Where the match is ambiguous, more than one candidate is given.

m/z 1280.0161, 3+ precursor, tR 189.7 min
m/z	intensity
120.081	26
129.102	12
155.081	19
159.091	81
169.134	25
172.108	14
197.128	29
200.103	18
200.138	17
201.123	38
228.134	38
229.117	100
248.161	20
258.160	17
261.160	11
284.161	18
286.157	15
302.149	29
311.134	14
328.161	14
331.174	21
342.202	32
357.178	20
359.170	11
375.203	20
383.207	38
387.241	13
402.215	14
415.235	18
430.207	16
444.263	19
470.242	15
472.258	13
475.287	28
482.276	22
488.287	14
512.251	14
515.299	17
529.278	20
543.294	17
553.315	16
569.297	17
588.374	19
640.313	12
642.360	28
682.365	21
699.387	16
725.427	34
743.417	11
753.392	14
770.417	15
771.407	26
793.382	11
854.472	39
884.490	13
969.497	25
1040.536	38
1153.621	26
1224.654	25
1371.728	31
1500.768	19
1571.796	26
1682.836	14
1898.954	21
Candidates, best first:
* VEIAGPGFINIFLSPVWVAQQAEFALADEHLNITK	99%
PTMs: none | Theoretical neutral mass: 3837.0141 Da | Mass error: +3.2 ppm | Matched intensity: 81% | Bonds covered: 17 of 34
Identified fragments:
imm(F)	120.081
y1-H2O	129.102
GP internal	155.081
imm(W)	159.091
PV-CO internal	169.134
AQ-CO internal	172.108
PV internal	197.128
AQ internal	200.103
IN-CO internal	200.138
a2	201.123
IN internal	228.134
b2	229.117
y2	248.161
VW-CO internal	258.160
FI internal	261.160
SPV internal	284.161
VW internal	286.157
PGF internal	302.149
AQQ internal	328.161
b3	342.202
GPGF internal	359.170
FIN internal	375.203
PVW internal	383.207
PGFI internal	415.235
SPVW internal	470.242
y4	475.287
PVWV internal	482.276
FINI internal	488.287
PGFIN internal	529.278
PVWVA internal	553.315
y5	588.374
PGFINI internal	642.360
y6	725.427
b8-H2O	753.392
b8	771.407
y7	854.472
b9	884.490
y8	969.497
y9	1040.536
y10	1153.621
y11	1224.654
y12	1371.728
y13	1500.768
y14	1571.796
y15-NH3	1682.836
y17	1898.954

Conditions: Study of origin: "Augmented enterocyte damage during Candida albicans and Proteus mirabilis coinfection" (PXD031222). Species listed for the study: Candida albicans and Proteus mirabilis HI4320. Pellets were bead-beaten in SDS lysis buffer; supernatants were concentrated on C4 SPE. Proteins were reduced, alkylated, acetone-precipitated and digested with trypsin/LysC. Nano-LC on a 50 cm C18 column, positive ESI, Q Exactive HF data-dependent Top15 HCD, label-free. Sample conditions: strain: HI4320; medium: KBM cell culture medium; treatment: none (unconditioned medium); time: 5 h. Proteins were cut into peptides with trypsin. The data come from Q Exactive HF.